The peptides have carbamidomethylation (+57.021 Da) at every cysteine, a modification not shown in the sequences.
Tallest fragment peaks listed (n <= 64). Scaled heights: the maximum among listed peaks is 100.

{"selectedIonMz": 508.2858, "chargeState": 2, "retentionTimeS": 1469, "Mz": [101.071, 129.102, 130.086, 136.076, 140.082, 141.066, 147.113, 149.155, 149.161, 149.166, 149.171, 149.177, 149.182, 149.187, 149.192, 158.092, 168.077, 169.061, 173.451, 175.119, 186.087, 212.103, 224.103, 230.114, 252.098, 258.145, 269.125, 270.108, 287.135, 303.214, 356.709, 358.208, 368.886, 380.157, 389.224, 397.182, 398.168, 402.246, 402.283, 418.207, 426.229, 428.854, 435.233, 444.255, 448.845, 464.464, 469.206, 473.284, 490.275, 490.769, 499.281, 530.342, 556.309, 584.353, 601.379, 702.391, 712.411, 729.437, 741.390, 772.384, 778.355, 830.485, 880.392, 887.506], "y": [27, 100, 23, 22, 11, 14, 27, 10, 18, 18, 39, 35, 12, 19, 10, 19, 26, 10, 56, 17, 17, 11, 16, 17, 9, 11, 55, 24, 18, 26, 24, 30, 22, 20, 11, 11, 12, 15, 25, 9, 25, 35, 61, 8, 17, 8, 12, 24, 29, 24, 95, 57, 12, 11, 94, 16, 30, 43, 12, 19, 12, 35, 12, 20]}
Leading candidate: QGTQAQVRK 0.99
PTMs: none
Chemical formula: C41H74N16O14
Monoisotopic mass: 1014.5570 Da
Intensity explained: 60%
Cleavages seen: 8 of 8
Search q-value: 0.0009
Protein match: OmpA family protein (pdsO, D5REW7)
Species: Fusobacterium nucleatum
Observed mass: 1014.557 Da
Termini: one end was not made by the enzyme
Stretches of unproven order: none
Peak labels:
m/z 101.071: a1
m/z 129.102: y1-H2O
m/z 130.086: y1-NH3
m/z 147.113: y1
m/z 158.092: a2
m/z 168.077: b2-H2O
m/z 169.061: b2-NH3
m/z 186.087: b2
m/z 212.103: internal TQ-H2O
m/z 230.114: internal TQ
m/z 269.125: b3-H2O
m/z 270.108: b3-NH3
m/z 287.135: b3
m/z 303.214: y2
m/z 356.709: y6-NH3²⁺
m/z 397.182: b4-H2O
m/z 398.168: b4-NH3
m/z 402.283: y3
m/z 426.229: b8-H2O²⁺
m/z 435.233: b8²⁺
m/z 444.255: y8²⁺
m/z 469.206: b5-NH3
m/z 499.281: parent-H2O²⁺
m/z 530.342: y4
m/z 584.353: y5-NH3
m/z 601.379: y5
m/z 712.411: y6-NH3
m/z 729.437: y6
m/z 830.485: y7
m/z 887.506: y8

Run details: Sample source (organism): Fusobacterium nucleatum subsp. nucleatum ATCC 23726. Sample conditions: strain: ATCC 23726; material: cells; genome: NZ_CP028109.1. Proteins were proteolysed with trypsin. Acquired on Orbitrap Fusion with HCD.